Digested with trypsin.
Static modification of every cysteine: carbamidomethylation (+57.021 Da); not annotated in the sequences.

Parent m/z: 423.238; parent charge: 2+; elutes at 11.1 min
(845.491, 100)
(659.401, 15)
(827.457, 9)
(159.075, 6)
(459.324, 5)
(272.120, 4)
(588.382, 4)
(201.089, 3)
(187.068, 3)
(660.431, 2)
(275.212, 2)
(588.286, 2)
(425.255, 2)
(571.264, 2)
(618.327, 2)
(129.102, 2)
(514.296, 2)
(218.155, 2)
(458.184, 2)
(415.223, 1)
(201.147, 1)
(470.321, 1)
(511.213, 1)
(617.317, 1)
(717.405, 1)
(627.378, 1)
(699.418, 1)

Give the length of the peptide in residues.
Residue count: 8.

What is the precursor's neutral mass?
It comes to 844.461 Da, via (m/z − 1.00728) × 2.

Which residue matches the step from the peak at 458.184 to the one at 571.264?
Peak-to-peak difference 113.080; matches leucine or isoleucine (L/I), residue mass 113.084.

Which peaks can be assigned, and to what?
{"129.10": "y1-H2O", "159.08": "a2", "187.07": "b2", "272.12": "int(AAE)", "458.18": "b5", "459.32": "y4", "571.26": "b6", "659.40": "y6"}

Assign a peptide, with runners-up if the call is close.
DAAEAIKK (prob. 99%)

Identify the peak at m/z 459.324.
Peak at m/z 459.324, assigned y4: the last 4 residues (AIKK), charge 1+.

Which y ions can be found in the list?
y4 and y6.

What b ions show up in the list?
b2, b5 and b6.